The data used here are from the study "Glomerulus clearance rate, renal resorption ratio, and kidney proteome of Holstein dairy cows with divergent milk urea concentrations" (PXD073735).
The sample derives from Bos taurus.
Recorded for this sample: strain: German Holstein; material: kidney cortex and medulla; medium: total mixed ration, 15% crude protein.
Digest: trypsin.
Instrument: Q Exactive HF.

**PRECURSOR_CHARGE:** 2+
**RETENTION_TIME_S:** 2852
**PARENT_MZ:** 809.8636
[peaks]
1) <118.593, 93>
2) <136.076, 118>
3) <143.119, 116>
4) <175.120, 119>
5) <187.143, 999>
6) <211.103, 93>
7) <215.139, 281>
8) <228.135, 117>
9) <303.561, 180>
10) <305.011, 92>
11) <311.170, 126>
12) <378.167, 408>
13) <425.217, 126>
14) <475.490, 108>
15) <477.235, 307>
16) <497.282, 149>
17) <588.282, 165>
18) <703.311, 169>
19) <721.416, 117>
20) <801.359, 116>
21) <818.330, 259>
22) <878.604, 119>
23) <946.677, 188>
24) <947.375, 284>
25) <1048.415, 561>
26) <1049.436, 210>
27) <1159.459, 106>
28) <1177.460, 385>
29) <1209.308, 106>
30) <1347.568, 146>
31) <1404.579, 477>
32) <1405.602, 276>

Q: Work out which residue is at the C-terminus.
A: R (arginine).

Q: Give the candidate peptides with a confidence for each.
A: TLGGLETEDDYSYR (prob. 99%)

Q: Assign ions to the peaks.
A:
ion	m/z
a2	187.143
y8	1048.415
y12	1404.579
y9	1177.460
y7	947.375
b2	215.139
y6	818.330
y5	703.311
y4	588.282
y11	1347.568
y3	425.217
b4-H2O	311.170
y1	175.120
imm(Y)	136.076
int. LGG	228.135
precursor-NH3^2	801.359
y9-H2O	1159.459